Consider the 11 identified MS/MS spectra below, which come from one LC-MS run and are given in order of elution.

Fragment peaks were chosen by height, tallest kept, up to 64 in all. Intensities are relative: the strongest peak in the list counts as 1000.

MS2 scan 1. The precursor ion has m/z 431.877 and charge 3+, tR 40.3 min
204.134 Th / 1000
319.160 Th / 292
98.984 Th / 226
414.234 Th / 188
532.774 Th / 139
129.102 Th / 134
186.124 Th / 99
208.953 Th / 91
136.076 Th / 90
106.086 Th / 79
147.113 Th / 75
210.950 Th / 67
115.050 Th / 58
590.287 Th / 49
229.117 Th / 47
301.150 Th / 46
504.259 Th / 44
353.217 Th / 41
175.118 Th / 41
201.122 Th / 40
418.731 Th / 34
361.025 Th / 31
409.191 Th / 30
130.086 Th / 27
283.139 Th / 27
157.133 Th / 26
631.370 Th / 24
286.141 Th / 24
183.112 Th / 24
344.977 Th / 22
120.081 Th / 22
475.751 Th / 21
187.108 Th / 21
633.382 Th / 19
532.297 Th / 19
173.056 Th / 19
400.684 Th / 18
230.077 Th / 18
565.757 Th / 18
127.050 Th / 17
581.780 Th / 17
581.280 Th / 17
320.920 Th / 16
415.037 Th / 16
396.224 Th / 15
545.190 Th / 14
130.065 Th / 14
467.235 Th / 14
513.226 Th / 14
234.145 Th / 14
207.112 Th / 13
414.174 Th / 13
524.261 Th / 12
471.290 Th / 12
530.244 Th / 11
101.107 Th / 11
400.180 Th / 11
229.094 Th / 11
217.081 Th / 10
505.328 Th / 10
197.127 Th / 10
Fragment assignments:
532.774 → y10++
115.050 → b2
590.287 → y11++
504.259 → y9++
175.118 → y1
418.731 → y7++
631.370 → y5-NH3
120.081 → imm. F
475.751 → y8++
532.297 → y4-NH3
230.077 → b3
581.780 → y11-NH3++
581.280 → y11-H2O++
467.235 → y8-NH3++
524.261 → y10-NH3++
Possible identities:
#1 GGDGGNGMVAFRR, probability 90%
Monoisotopic mass: 1292.6044 Da
Intensity explained: 15%
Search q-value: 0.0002
Measured neutral mass: 1292.609 Da

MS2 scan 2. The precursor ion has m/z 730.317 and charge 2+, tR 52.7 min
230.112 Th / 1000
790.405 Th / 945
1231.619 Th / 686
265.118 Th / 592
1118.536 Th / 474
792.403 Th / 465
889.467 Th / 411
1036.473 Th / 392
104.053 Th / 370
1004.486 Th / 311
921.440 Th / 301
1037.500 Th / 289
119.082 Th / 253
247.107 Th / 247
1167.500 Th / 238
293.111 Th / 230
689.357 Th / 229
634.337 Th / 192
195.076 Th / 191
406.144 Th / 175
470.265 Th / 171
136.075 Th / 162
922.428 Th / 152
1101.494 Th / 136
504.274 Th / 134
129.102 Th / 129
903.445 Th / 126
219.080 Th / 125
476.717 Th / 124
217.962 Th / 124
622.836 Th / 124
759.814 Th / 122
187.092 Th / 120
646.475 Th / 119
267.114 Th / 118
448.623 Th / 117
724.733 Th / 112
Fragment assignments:
265.118 → a2
792.403 → y8
1036.473 → y10
104.053 → imm. M
921.440 → y9
1167.500 → y11
293.111 → b2
634.337 → y6
406.144 → b3-H2O
136.075 → imm. Y
129.102 → y1-H2O
903.445 → y9-H2O
Possible identities:
#1 EYMDEGTSGTLEK, probability 90%
Monoisotopic mass: 1458.6184 Da
Intensity explained: 33%
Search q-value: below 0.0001
Measured neutral mass: 1458.619 Da
Probably co-isolated: TQLNDVTGQTVER (2+, m/z 730.87): b2 230.112, y4 504.274, y6 689.357, y8 889.467, y9 1004.486, y10 1118.536, y11 1231.619

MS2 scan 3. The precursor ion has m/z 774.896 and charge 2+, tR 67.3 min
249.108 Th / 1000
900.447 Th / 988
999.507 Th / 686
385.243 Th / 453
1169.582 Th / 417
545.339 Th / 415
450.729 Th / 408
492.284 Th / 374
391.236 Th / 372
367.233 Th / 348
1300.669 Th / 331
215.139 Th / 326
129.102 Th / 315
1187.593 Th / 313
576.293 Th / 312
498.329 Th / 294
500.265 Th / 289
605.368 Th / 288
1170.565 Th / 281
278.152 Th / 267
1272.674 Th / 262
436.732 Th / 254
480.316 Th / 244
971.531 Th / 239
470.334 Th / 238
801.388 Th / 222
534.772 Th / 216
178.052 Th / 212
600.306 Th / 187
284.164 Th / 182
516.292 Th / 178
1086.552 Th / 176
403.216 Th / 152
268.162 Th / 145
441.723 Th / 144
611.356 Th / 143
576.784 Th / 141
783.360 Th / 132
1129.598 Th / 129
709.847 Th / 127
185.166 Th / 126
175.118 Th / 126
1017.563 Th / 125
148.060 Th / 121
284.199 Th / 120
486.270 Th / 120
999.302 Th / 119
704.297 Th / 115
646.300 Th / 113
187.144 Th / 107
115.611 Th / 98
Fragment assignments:
249.108 → y2
900.447 → b10
999.507 → b11
1169.582 → b13-H2O
450.729 → b10++
1300.669 → b14
215.139 → internal-TI
1187.593 → b13
500.265 → b11++
1170.565 → b13-NH3
971.531 → a11
801.388 → b9
534.772 → b12-H2O++
600.306 → b6
1086.552 → b12
403.216 → internal-STIT
441.723 → b10-H2O++
783.360 → b9-H2O
148.060 → y1
187.144 → internal-TI-CO
Possible identities:
#1 EGGRTVGSGVVSTITE, probability 99%
Monoisotopic mass: 1547.7791 Da
Intensity explained: 50%
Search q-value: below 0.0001
Measured neutral mass: 1547.777 Da

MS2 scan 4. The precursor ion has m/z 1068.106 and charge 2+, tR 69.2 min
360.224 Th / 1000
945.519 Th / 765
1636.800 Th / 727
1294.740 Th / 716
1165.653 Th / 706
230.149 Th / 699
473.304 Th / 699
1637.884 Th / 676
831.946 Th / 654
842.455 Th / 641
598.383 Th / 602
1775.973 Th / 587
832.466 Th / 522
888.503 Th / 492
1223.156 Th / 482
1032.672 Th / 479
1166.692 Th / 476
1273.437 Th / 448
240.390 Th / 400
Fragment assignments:
360.224 → y3
945.519 → b17++
1165.653 → y10
230.149 → internal-TK
473.304 → y4
831.946 → b15++
842.455 → b8
598.383 → b6
1775.973 → b16
888.503 → b16++
Possible identities:
#1 GIVTKVEDKHVDVEIINVK, probability 90%
Monoisotopic mass: 2134.1998 Da
Intensity explained: 58%
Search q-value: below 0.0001
Measured neutral mass: 2134.197 Da

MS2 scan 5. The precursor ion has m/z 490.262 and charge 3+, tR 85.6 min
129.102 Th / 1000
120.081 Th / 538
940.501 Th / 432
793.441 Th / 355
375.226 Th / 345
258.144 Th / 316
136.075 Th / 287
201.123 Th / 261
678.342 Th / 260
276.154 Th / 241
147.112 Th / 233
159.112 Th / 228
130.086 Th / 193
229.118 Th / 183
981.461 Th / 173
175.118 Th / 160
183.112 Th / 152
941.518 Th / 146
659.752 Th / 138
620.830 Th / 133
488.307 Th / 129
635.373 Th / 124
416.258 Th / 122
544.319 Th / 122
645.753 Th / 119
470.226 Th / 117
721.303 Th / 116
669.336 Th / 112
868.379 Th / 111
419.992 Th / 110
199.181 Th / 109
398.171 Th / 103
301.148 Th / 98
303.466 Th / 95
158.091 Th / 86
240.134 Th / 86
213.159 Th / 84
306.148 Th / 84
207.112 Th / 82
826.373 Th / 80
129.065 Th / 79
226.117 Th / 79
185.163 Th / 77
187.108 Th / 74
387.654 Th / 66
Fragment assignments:
129.102 → y1-H2O
120.081 → imm. F
940.501 → y8
793.441 → y7
375.226 → y3
258.144 → a3
201.123 → a2
678.342 → y12++
276.154 → y2
147.112 → y1
130.086 → y1-NH3
229.118 → b2
981.461 → b9
620.830 → y11++
488.307 → y4
635.373 → y5
669.336 → y12-H2O++
301.148 → internal-GDK
213.159 → internal-IV
185.163 → internal-IV-CO
Possible identities:
#1 IDGDKFSAFIVEK, probability 99%
Monoisotopic mass: 1467.7609 Da
Intensity explained: 64%
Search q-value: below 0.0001
Measured neutral mass: 1467.764 Da

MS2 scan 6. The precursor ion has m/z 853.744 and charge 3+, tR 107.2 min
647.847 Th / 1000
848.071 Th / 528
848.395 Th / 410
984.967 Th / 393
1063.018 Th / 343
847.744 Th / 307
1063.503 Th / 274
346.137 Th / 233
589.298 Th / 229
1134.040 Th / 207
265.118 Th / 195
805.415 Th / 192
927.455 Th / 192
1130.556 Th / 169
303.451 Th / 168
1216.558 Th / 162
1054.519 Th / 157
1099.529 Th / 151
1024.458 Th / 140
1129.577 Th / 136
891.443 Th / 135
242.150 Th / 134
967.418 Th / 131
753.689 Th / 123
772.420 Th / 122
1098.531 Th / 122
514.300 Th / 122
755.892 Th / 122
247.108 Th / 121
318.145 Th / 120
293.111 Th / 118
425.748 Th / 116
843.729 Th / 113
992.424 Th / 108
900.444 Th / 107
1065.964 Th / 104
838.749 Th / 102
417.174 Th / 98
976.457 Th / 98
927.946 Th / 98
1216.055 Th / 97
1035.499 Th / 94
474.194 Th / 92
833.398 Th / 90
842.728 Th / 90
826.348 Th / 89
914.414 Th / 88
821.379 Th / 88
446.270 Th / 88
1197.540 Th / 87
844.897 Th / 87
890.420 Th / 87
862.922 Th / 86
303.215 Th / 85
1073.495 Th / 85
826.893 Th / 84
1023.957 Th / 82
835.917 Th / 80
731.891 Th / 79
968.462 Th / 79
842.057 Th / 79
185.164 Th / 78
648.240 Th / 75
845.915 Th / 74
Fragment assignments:
647.847 → y11++
848.071 → precursor-NH3+++
984.967 → y17++
1063.018 → y19++
847.744 → precursor-H2O+++
346.137 → b3-H2O
1134.040 → y21++
265.118 → a2
805.415 → y14++
927.455 → y16++
1054.519 → y19-NH3++
1098.531 → y20++
755.892 → y13++
293.111 → b2
417.174 → b4-H2O
976.457 → y17-NH3++
474.194 → b5-H2O
862.922 → y15++
Possible identities:
#1 EYAAGVDEDVTDPFGGTLEVYRR, probability 90%
Monoisotopic mass: 2558.1925 Da
Intensity explained: 45%
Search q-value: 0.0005
Measured neutral mass: 2558.210 Da

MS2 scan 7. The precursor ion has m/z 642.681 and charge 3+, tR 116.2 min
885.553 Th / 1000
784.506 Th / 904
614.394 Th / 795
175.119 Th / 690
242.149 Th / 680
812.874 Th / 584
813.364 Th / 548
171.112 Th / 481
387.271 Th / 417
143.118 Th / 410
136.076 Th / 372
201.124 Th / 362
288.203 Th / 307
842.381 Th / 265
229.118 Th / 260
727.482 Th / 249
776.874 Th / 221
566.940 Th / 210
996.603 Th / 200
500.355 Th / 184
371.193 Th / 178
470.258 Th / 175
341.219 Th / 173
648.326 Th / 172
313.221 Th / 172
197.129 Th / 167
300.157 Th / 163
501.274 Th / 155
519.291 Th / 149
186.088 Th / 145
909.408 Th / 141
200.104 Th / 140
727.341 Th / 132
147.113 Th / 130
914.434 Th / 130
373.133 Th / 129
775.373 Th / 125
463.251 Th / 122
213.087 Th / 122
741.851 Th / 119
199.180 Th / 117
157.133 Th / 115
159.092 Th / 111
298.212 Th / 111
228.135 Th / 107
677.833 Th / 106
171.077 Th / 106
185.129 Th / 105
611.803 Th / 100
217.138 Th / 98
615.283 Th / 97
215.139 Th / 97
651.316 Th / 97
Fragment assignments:
885.553 → y8
784.506 → y7
614.394 → y5
175.119 → y1
242.149 → b3
171.112 → b2
387.271 → y3
143.118 → a2
201.124 → internal-VE-CO
288.203 → y2
842.381 → b9
229.118 → internal-VE
727.482 → y6
500.355 → y4
371.193 → internal-AAVE
470.258 → b5
341.219 → b4
313.221 → a4
300.157 → internal-AVE
200.104 → internal-AQ
373.133 → internal-AEGD
228.135 → internal-IN
Possible identities:
#1 VAAVEAEGDAQTGINIVLR, probability 99%
Monoisotopic mass: 1925.0218 Da
Intensity explained: 61%
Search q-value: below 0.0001
Measured neutral mass: 1925.021 Da

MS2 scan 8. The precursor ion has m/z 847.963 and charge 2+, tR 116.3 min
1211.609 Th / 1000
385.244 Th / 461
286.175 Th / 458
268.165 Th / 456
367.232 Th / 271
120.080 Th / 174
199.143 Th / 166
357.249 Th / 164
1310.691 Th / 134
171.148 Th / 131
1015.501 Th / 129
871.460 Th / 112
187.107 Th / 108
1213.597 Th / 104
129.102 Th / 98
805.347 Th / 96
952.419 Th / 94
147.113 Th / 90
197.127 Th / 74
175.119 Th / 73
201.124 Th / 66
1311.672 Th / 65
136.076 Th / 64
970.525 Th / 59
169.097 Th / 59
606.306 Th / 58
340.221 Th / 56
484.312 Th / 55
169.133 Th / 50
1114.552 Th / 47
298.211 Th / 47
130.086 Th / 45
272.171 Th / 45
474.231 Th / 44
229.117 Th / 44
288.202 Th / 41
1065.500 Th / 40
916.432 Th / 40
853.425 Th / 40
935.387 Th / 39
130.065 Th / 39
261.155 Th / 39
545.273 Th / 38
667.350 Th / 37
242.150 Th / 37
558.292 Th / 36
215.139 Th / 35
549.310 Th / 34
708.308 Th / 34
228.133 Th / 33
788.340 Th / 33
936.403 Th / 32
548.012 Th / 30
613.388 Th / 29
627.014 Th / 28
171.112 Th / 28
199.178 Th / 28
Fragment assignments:
1211.609 → y10
385.244 → b4
286.175 → b3
268.165 → b3-H2O
367.232 → b4-H2O
120.080 → imm. F
199.143 → internal-VV
357.249 → a4
1310.691 → y11
171.148 → internal-VV-CO
1015.501 → y8
187.107 → b2
129.102 → y1-H2O
147.113 → y1
197.127 → internal-VP
136.076 → imm. Y
169.097 → b2-H2O
606.306 → y10++
484.312 → b5
169.133 → internal-VP-CO
1114.552 → y9
298.211 → internal-VVV
130.086 → y1-NH3
474.231 → internal-PVYN
545.273 → internal-PVYNA
667.350 → y5
Possible identities:
#1 VSVVVPVYNAMEFLK, probability 99%
Monoisotopic mass: 1693.9113 Da
Intensity explained: 75%
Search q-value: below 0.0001
Measured neutral mass: 1693.911 Da

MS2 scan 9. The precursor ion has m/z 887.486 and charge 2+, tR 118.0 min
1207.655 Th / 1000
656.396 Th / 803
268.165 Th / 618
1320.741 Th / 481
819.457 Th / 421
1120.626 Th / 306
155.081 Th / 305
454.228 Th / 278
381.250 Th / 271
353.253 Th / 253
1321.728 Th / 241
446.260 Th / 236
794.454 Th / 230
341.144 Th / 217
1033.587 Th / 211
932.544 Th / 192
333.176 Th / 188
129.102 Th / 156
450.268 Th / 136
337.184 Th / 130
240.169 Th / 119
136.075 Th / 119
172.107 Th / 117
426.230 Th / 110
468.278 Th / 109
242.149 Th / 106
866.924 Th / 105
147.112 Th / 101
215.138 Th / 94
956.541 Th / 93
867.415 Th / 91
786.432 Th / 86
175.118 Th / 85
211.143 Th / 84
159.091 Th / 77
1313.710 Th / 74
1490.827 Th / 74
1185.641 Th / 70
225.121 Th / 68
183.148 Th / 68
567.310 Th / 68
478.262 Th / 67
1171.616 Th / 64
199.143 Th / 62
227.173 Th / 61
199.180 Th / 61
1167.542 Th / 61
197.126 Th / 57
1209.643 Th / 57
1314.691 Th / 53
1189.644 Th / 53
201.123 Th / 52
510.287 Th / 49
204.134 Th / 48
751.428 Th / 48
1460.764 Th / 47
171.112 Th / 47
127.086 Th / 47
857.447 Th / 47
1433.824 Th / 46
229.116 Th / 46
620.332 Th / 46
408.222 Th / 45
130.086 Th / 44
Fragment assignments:
1207.655 → y11
656.396 → y6
268.165 → internal-PGL
1320.741 → y12
819.457 → y7
1120.626 → y10
155.081 → internal-PG
454.228 → b5
381.250 → internal-PGLI
446.260 → y4
794.454 → y15++
341.144 → b4
1033.587 → y9
932.544 → y8
333.176 → y3
129.102 → y1-H2O
136.075 → imm. Y
426.230 → a5
468.278 → internal-PGLIS
147.112 → y1
215.138 → internal-TL
211.143 → internal-PI
1490.827 → y14
183.148 → internal-PI-CO
567.310 → b6
227.173 → internal-LI
199.180 → internal-LI-CO
197.126 → internal-TL-H2O
1189.644 → y11-H2O
201.123 → internal-IS
510.287 → internal-PILGE
171.112 → internal-GL
127.086 → internal-PG-CO
1433.824 → y13
130.086 → y1-NH3
Possible identities:
#1 DAPGLISSTLYPILGEK, probability 99%
Monoisotopic mass: 1772.9560 Da
Intensity explained: 74%
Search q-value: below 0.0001
Measured neutral mass: 1772.957 Da

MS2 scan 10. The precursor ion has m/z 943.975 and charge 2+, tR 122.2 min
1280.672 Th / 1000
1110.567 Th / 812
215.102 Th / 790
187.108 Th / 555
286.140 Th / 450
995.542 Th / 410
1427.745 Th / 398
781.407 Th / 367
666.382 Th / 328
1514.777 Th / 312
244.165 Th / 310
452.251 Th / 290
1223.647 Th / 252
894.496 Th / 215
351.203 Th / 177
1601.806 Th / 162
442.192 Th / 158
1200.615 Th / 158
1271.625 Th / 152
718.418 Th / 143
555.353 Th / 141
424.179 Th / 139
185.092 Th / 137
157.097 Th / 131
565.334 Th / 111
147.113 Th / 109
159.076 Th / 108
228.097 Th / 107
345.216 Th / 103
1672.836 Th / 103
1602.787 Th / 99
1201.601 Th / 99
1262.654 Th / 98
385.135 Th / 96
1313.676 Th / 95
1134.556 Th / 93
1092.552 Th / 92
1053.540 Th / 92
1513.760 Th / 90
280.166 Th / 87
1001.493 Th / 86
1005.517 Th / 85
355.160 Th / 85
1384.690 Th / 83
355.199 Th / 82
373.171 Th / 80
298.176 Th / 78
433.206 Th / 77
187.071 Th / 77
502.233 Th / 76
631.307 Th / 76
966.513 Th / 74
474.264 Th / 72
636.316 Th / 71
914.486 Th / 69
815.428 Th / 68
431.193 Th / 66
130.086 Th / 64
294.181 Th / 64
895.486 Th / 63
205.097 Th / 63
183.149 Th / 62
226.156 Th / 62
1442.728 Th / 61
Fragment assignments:
1280.672 → y12
1110.567 → y10
215.102 → b2
187.108 → a2
286.140 → b3
995.542 → y9
1427.745 → y13
781.407 → y7
666.382 → y6
1514.777 → y14
452.251 → y4
1223.647 → y11
894.496 → y8
351.203 → y3
1601.806 → y15
442.192 → b5-H2O
565.334 → y5
147.113 → y1
159.076 → internal-AS
1672.836 → y16
1262.654 → y12-H2O
1092.552 → y10-H2O
355.160 → b4-H2O
373.171 → b4
433.206 → internal-FGLD
130.086 → y1-NH3
294.181 → y2
205.097 → internal-FG
Possible identities:
#1 DVASSFGLDTIDTLTGFK, probability 99%
Monoisotopic mass: 1885.9309 Da
Intensity explained: 68%
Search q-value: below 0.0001
Measured neutral mass: 1885.935 Da
Probably co-isolated: SPLGFELAVTSIEVIHEATDYPITPK (3+, m/z 943.16): b2 185.092, y2 244.165, b3 298.176, b4 355.199, y5 555.353, b6 631.307, y6 718.418, b8 815.428, y11 1271.625

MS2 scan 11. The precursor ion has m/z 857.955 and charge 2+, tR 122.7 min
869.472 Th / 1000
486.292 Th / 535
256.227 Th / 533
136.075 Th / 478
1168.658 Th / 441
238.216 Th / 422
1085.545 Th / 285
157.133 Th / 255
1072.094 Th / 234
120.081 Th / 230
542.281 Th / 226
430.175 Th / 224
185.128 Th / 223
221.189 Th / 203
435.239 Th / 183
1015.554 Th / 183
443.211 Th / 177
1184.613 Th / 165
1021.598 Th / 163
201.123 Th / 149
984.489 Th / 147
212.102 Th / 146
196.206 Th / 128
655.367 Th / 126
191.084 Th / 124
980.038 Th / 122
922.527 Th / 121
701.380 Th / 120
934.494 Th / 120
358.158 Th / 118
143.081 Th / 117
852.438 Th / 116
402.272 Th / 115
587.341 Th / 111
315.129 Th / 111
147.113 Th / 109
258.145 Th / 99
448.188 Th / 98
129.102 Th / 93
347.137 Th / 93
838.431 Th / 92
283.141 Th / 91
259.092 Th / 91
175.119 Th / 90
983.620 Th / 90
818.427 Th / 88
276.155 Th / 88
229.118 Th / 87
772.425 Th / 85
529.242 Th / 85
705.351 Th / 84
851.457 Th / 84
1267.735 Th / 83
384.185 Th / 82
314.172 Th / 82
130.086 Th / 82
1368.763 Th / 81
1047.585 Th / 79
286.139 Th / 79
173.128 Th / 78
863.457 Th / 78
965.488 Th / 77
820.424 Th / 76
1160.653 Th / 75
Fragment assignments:
136.075 → imm. Y
1168.658 → y10
120.081 → imm. F
430.175 → b4-H2O
1021.598 → y9
201.123 → y2-NH3
191.084 → a2
402.272 → y4
147.113 → y1
448.188 → b4
129.102 → y1-H2O
347.137 → b3
529.242 → b5-H2O
1267.735 → y11
130.086 → y1-NH3
1368.763 → y12
Possible identities:
#1 SMQTVFYETLLALAK, probability 90%
Monoisotopic mass: 1713.9011 Da
Intensity explained: 25%
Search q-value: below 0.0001
Measured neutral mass: 1713.895 Da
Probably co-isolated: ALEEVIYFASYVVTDPANTPLEK (3+, m/z 857.11): b2 185.128, y2 276.155, b3 314.172, b4 443.211, y4 486.292, b5 542.281, y5 587.341, b6 655.367, y6 701.380, y7 772.425, b7 818.427, y8 869.472, y10 1085.545, y11 1184.613

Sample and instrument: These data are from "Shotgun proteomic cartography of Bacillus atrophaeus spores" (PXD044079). Sample: Bacillus atrophaeus ATCC 9372. Conditions of this sample: strain: ATCC 9372; material: spores; extract: SDS-PAGE single band, trypsin digest. enzyme=trypsin. The data come from Q Exactive HF.